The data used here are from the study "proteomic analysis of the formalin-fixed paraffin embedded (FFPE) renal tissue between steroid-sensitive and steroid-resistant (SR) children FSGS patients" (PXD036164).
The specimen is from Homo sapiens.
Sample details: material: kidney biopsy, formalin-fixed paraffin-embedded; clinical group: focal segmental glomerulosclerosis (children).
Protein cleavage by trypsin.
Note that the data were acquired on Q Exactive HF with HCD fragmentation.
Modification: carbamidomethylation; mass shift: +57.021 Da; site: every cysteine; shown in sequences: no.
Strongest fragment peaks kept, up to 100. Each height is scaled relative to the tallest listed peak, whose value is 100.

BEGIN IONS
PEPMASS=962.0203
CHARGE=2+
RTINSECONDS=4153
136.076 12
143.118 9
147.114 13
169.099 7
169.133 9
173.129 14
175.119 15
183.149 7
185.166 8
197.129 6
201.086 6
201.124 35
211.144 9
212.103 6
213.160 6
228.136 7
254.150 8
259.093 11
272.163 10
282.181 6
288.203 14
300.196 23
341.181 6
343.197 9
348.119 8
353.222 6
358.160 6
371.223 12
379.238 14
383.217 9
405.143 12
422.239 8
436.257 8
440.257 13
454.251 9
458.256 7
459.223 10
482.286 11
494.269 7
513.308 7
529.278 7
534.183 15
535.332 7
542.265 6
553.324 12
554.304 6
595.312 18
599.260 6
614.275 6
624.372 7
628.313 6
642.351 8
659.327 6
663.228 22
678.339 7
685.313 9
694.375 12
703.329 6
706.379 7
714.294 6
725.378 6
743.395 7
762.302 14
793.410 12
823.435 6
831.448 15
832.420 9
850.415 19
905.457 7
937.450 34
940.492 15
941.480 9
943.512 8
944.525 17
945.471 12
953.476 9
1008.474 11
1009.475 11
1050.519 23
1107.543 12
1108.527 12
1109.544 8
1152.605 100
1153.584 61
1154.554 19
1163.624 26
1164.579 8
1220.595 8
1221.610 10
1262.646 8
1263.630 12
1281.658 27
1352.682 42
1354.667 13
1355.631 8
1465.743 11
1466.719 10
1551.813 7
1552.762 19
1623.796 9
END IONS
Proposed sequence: unknown
Measured neutral mass: 1922.026 Da